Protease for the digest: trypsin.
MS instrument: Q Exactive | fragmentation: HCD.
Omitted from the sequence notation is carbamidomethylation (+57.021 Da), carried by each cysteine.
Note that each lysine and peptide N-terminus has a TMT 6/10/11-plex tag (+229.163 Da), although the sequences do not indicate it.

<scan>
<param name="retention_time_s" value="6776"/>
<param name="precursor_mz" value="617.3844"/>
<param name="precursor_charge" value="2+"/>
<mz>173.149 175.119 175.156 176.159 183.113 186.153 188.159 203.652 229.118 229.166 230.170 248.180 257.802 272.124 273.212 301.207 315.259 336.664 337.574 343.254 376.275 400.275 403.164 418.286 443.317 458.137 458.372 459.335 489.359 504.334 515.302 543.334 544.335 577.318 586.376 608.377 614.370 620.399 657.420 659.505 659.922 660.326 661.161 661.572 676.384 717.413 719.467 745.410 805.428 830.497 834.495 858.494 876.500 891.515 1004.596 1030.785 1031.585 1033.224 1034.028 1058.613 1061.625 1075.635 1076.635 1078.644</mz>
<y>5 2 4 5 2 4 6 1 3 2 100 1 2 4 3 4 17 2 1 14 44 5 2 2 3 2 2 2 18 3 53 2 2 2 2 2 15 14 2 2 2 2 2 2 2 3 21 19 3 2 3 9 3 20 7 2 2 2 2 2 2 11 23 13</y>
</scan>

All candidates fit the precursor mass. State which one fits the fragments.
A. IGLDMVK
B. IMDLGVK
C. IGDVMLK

Answer: C
Matched b and y ions stand at 6 for A, 4 for B and 12 for C.

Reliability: 0.99
Fragment assignments:
230.170	whole tag
272.124	int GDV
315.259	a1
343.254	b1
376.275	y1
400.275	b2
403.164	int GDVM
489.359	y2
515.302	b3
586.376	a4
608.377	parent-H2O++
614.370	b4
620.399	y3
717.413	a5
719.467	y4
745.410	b5
830.497	a6
834.495	y5
858.494	b6
891.515	y6